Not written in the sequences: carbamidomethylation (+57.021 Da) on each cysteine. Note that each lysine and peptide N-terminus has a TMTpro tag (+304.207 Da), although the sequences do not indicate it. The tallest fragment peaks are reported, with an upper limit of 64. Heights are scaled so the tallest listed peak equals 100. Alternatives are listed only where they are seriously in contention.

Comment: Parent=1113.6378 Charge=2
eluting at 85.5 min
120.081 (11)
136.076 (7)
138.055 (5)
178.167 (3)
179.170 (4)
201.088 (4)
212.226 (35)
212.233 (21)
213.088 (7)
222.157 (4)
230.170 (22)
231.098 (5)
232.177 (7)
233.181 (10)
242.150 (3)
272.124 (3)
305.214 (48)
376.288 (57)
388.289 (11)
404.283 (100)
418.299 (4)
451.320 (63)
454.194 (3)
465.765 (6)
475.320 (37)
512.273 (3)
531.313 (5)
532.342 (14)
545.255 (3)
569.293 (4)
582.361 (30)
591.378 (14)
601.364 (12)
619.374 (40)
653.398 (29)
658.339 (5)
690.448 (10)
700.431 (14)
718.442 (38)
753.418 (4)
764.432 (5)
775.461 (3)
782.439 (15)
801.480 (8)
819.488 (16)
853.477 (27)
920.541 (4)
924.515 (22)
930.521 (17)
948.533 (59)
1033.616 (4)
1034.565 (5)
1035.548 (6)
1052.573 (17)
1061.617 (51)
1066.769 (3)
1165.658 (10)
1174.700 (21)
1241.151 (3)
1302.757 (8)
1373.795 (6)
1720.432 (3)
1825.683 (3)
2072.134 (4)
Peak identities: y1 +K = 451.320, y2 +M = 582.361, y3 +A = 653.398, y4 +E = 782.439, y5 +A = 853.477, y6 +A = 924.515, y7 +Q = 1052.573, y8 +I = 1165.658, b1 +V = 404.283, b2 +A = 475.320, b3 +G = 532.342, b4 +S = 619.374, b5 +V = 718.442, b6 +T = 819.488, b7 +E = 948.533, b8 +L = 1061.617, b9 +I = 1174.700, b10 +Q = 1302.757, b11 +A = 1373.795, y4-H2O = 764.432, y7-H2O = 1034.565, y7-NH3 = 1035.548, b4-H2O = 601.364, b5-H2O = 700.431, b6-H2O = 801.480, b7-H2O = 930.521, a1 = 376.288, a4 = 591.378, a5 = 690.448, a7 = 920.541, a8 = 1033.616, internal-AE = 201.088, internal-TE-H2O = 213.088, internal-TE = 231.098, internal-IQ = 242.150, internal-AAE = 272.124, intact tag = 305.214
Best match: VAGSVTELIQAAEAMK, probability 99%
Mods: only the fixed ones
Chemical formula: C85[13C]14H170N20[15N]4O30S
Calculated mass: 2225.2586 Da
Mass error: +1.1 ppm
Matched intensity: 81%
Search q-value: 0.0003
Neutral mass: 2225.261 Da
Residues the ladder does not order: none

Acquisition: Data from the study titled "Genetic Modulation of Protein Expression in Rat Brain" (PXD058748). Material from Rattus norvegicus was analysed. Conditions of this sample: material: whole brain. Proteins were subjected to digestion with trypsin. Fragmentation was carried out by HCD, with Orbitrap Fusion as the instrument.